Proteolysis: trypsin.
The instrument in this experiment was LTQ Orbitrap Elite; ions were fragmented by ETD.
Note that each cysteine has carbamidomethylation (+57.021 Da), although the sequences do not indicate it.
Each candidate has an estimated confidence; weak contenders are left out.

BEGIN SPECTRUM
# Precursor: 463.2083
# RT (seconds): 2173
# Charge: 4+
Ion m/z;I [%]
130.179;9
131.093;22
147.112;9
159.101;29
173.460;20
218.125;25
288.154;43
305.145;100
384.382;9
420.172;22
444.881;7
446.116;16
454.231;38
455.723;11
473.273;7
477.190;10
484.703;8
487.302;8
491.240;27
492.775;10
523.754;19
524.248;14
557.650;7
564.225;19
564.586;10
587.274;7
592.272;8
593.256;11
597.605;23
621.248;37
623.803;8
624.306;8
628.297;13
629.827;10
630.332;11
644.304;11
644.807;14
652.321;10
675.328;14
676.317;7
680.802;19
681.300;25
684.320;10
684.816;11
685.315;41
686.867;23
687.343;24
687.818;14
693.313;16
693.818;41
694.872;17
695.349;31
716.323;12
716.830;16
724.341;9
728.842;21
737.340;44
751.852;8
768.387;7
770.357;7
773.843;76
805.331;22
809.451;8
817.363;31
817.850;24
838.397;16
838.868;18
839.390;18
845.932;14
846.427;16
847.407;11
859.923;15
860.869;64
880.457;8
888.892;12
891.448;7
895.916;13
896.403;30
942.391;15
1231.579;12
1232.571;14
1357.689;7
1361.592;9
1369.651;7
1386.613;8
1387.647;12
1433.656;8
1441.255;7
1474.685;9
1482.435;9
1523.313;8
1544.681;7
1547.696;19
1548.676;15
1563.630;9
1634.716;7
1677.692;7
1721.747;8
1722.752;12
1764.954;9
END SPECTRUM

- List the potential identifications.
  GTEDGSGSPHSPPHLCSK
Confidence: confident, 99%
Other candidates: none in contention

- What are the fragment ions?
  z1+ 131.09 | y1+ 147.11 | z2+ 218.13 | c3+ 305.15 | c4+ 420.17 | c5+ 477.19 | z4+ 491.24 | z9++ 523.75 | c6+ 564.23 | c7+ 621.25 | z5+ 628.30 | z12++ 644.30 | z12++ 13C 644.81 | c14++ 680.80 | c14++ 13C 681.30 | z13++ 687.82 | z14++ 716.32 | z14++ 13C 716.83 | c15++ 737.34 | z15++ 773.84 | c9+ 805.33 | c16++ 817.36 | c17++ 860.87 | z17++ 888.89 | c10+ 942.39 | z11+H+ 1231.58 | z15+H+ 1547.70

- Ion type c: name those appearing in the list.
  c3, c4, c5, c6, c7, c9, c10, c14, c15, c16 and c17.

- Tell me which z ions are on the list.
  z1, z2, z4, z5, z9, z12, z13, z14, z15 and z17.